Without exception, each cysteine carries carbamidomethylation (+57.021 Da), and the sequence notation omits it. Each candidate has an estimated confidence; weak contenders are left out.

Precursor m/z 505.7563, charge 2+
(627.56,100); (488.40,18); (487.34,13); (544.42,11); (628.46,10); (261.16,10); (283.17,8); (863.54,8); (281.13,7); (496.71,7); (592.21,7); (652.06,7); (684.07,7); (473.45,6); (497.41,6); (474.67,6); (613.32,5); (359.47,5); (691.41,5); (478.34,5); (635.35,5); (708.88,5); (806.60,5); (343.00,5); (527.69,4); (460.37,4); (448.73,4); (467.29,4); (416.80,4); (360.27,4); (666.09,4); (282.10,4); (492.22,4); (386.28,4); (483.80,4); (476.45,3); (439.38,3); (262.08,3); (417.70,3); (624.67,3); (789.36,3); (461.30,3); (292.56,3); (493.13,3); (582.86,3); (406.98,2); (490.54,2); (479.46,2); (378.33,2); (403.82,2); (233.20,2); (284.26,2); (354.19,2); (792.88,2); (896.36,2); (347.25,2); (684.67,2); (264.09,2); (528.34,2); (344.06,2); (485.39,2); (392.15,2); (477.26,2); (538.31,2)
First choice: FGDFANALR (high, 99%)
Chemical formula: C46H67N13O13
Theoretical neutral mass: 1009.4981 Da
Error: -0.1 ppm
Matched intensity: 13%
Order not fixed by the main ion series: A7-R9
Matched peaks:
(627.56,100) <unassigned>; (488.40,18) <unassigned>; (487.34,13) <unassigned>; (544.42,11) <y5>; (628.46,10) <unassigned>; (261.16,10) <unassigned>; (283.17,8) <unassigned>; (863.54,8) <y8>; (281.13,7) <unassigned>; (496.71,7) <unassigned>; (592.21,7) <unassigned>; (652.06,7) <unassigned>; (684.07,7) <unassigned>; (473.45,6) <y4>; (497.41,6) <unassigned>; (474.67,6) <unassigned>; (613.32,5) <unassigned>; (359.47,5) <y3>; (691.41,5) <y6>; (478.34,5) <unassigned>; (635.35,5) <b6-NH3>; (708.88,5) <unassigned>; (806.60,5) <y7>; (343.00,5) <unassigned>; (527.69,4) <unassigned>; (460.37,4) <unassigned>; (448.73,4) <unassigned>; (467.29,4) <b4>; (416.80,4) <unassigned>; (360.27,4) <unassigned>; (666.09,4) <unassigned>; (282.10,4) <unassigned>; (492.22,4) <unassigned>; (386.28,4) <unassigned>; (483.80,4) <unassigned>; (476.45,3) <unassigned>; (439.38,3) <unassigned>; (262.08,3) <unassigned>; (417.70,3) <unassigned>; (624.67,3) <unassigned>; (789.36,3) <unassigned>; (461.30,3) <unassigned>; (292.56,3) <unassigned>; (493.13,3) <unassigned>; (582.86,3) <unassigned>; (406.98,2) <unassigned>; (490.54,2) <unassigned>; (479.46,2) <unassigned>; (378.33,2) <unassigned>; (403.82,2) <unassigned>; (233.20,2) <unassigned>; (284.26,2) <unassigned>; (354.19,2) <unassigned>; (792.88,2) <unassigned>; (896.36,2) <unassigned>; (347.25,2) <unassigned>; (684.67,2) <unassigned>; (264.09,2) <unassigned>; (528.34,2) <unassigned>; (344.06,2) <unassigned>; (485.39,2) <unassigned>; (392.15,2) <unassigned>; (477.26,2) <unassigned>; (538.31,2) <b5>

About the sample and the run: The sample was taken from Oryza sativa. The sample: material: undifferentiated cultured cells; extract: tryptic digest. Digest: trypsin. Run on LTQ Orbitrap. Low-resolution MS/MS; allow 0.5 m/z on fragment masses.